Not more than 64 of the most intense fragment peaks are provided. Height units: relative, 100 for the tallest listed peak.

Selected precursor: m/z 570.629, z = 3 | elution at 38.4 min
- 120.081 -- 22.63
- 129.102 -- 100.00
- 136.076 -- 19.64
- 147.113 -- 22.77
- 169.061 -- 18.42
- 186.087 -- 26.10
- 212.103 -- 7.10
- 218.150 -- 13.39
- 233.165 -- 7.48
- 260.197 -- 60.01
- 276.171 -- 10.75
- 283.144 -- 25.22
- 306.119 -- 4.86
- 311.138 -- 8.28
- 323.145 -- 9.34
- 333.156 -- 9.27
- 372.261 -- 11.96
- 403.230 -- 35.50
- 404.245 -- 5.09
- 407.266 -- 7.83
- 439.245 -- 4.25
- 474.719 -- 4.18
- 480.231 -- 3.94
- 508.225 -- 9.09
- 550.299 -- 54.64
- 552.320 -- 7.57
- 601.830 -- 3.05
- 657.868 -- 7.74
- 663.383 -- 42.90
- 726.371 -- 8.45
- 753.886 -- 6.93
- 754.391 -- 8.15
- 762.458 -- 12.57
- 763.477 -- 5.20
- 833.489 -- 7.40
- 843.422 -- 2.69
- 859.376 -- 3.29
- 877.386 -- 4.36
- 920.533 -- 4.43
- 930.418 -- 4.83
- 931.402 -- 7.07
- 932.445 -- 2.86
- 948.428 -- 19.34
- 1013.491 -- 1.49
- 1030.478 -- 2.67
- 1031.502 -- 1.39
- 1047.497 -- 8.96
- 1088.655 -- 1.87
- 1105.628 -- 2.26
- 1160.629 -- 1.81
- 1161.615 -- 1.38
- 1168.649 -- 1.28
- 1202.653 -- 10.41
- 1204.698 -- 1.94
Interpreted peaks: 147.113 = y1 +K, 218.150 = y2 +A, 403.230 = y4 +GQ, 550.299 = y5 +F, 663.383 = y6 +L, 762.458 = y7 +V, 833.489 = y8 +A, 1202.653 = y12, 601.830 = y12++, 186.087 = b2 +GQ, 508.225 = b5 +QGH, 877.386 = b9, 948.428 = b10 +A, 474.719 = b10++, 1047.497 = b11 +V, 129.102 = y1-H2O, 754.391 = y15-NH3++, 169.061 = b2-NH3, 859.376 = b9-H2O, 930.418 = b10-H2O, 931.402 = b10-NH3, 1030.478 = b11-NH3, 480.231 = a5, 212.103 = internal PN, 323.145 = internal QGH, 333.156 = internal FGQ, 120.081 = imm(F)
Candidates:
1) GQQGHPNASAVLFGQAK	almost certain
Mods: none; Elemental formula: C74H116N24O23; Theoretical neutral mass: 1708.8645 Da; Explained intensity: 68%; Organism: Mus musculus; Residues the ladder does not order: G1-Q2, Q3-H5, P6-S9, G14-Q15

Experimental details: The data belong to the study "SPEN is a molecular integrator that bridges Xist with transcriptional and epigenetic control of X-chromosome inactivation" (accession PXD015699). The analysed material came from Mus musculus. Sample conditions: material: nuclear extract; extract: GFP-trap immunoprecipitate. Cleaved with trypsin. Fragmentation: HCD; instrument: Q Exactive HF-X.